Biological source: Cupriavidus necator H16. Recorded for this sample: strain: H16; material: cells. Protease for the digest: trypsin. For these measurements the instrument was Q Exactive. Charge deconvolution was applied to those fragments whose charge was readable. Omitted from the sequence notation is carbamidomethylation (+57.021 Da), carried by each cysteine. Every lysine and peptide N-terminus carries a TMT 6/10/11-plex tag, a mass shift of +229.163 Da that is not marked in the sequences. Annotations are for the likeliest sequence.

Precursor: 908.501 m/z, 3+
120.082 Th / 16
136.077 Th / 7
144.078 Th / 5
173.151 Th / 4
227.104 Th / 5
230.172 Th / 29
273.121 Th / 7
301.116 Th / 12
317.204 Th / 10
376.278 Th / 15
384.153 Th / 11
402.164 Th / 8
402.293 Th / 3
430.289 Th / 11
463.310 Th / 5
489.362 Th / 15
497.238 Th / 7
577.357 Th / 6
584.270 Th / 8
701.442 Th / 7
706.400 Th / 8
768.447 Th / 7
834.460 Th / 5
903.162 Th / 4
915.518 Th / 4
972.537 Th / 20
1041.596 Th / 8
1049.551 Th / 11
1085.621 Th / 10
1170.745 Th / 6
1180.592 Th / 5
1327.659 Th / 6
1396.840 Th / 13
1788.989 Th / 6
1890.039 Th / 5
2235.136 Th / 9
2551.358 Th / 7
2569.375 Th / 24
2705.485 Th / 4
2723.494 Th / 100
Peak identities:
376.278  y1 +K
489.362  y2 +L
701.442  y4 +PD
1170.745  y8
1396.840  y10 +PE
1788.989  y14
1890.039  y15 +T
317.204  b1 +S
430.289  b2 +L
577.357  b3 +F
706.400  b4 +E
834.460  b5 +Q
1049.551  b8 +TGG
1180.592  b9 +M
1327.659  b10 +F
2235.136  b18
402.293  a2
2723.494  parent
120.082  imm(F)
230.172  cleaved tag
Sequence: SLFEQTGGMFPELVTRPDLK, probability 0.99
Modifications: only the fixed ones | Molecular formula: C118[13C]8H201N27[15N]2O35S | Monoisotopic mass: 2722.4770 Da | Explained intensity: 63% | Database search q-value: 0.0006 | Protein match: GTP cyclohydrolase (H16_B1597, Q0K0U2) | Organism: Cupriavidus necator | Precursor neutral mass: 2722.481 Da | Order not shown by the fragments: P11-E12, L13-R16, P17-D18